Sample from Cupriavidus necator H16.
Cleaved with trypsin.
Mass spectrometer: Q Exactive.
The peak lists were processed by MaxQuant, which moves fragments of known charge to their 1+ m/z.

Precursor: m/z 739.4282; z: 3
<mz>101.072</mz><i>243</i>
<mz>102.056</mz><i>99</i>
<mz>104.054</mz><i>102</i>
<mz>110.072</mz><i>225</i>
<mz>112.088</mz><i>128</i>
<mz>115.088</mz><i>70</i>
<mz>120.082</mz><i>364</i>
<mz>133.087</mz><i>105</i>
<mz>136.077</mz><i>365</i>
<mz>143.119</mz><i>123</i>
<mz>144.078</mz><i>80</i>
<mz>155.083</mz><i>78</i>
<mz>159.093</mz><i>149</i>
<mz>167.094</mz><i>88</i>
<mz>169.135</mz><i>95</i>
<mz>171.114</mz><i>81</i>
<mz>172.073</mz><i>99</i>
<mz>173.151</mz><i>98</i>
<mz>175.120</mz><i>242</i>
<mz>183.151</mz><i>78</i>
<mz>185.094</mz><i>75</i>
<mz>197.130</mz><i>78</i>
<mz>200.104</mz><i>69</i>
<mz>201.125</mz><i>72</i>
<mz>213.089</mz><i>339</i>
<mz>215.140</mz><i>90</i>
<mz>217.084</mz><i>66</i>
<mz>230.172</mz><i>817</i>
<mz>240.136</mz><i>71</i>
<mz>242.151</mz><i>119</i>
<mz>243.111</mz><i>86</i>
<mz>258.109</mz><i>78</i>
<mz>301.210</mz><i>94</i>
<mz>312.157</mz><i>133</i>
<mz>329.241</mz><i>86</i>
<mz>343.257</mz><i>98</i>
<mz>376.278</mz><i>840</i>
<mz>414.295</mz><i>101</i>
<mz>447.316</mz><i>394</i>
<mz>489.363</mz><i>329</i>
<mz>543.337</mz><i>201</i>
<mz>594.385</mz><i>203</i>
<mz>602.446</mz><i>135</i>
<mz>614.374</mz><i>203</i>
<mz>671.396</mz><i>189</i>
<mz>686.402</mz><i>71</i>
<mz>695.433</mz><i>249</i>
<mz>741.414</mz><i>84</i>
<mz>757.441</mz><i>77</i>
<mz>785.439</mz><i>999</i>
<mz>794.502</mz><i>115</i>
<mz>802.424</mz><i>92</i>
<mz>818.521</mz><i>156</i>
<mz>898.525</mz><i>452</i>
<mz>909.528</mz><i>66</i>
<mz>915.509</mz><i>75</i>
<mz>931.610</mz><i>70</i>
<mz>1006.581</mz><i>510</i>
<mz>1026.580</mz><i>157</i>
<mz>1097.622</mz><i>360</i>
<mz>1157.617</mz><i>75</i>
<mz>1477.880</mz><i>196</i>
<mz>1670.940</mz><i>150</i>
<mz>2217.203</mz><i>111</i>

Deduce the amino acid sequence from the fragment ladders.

The precursor sits at m/z 739.4282 with charge 3+, so the neutral mass is 2215.263 Da.

y fragments, read from the C-terminus, starting with one water and one proton (19.018):
y1 376.278: +357.260 = K(+229.16)
y2 447.316: +71.038 = A
y3 594.385: +147.069 = F
y4 695.433: +101.048 = T
y5 794.502: +99.069 = V
y6 909.528: +115.026 = D
y7 1006.581: +97.053 = P
From the final y ion to the full peptide (MH+): 1209.69 = an unresolved gap

The b series goes from the N-terminus, and its starting value is a proton (1.007):
b1 301.210: +300.203 = A with the terminal +229.16
b2 414.295: +113.085 = L/I
b3 543.337: +129.042 = E
b4 614.374: +71.037 = A
b5 671.396: +57.022 = G
b6 785.439: +114.043 = N
b7 898.525: +113.086 = L/I
b8 1026.580: +128.055 = Q
b9 1097.622: +71.042 = A

The complement of y 1006.581 lies 113.07 from b 1097.622: L/I

The matching peptide is [TMT6plex]-AIEAGNLQALPDVTFAK[TMT6plex]; 2215.262 Da is its calculated mass. Note that the steps do not separate L from I.

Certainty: 0.99
Fragment annotation:
m/z 376.278: y1 +K[TMT6plex]
m/z 447.316: y2 +A
m/z 594.385: y3 +F
m/z 695.433: y4 +T
m/z 794.502: y5 +V
m/z 909.528: y6 +D
m/z 1006.581: y7 +P
m/z 301.210: b1 +[TMT6plex]-A
m/z 414.295: b2 +I
m/z 543.337: b3 +E
m/z 614.374: b4 +A
m/z 671.396: b5 +G
m/z 785.439: b6 +N
m/z 898.525: b7 +L
m/z 1026.580: b8 +Q
m/z 1097.622: b9 +A
m/z 757.441: a6
m/z 144.078: int. GN-CO
m/z 172.073: int. GN
m/z 185.094: int. PD-CO
m/z 200.104: int. QA
m/z 201.125: int. VT
m/z 213.089: int. PD
m/z 242.151: int. LQ
m/z 243.111: int. AGN
m/z 258.109: int. EAG
m/z 312.157: int. PDV
m/z 101.072: imm(Q)
m/z 102.056: imm(E)
m/z 120.082: imm(F)
m/z 230.172: whole tag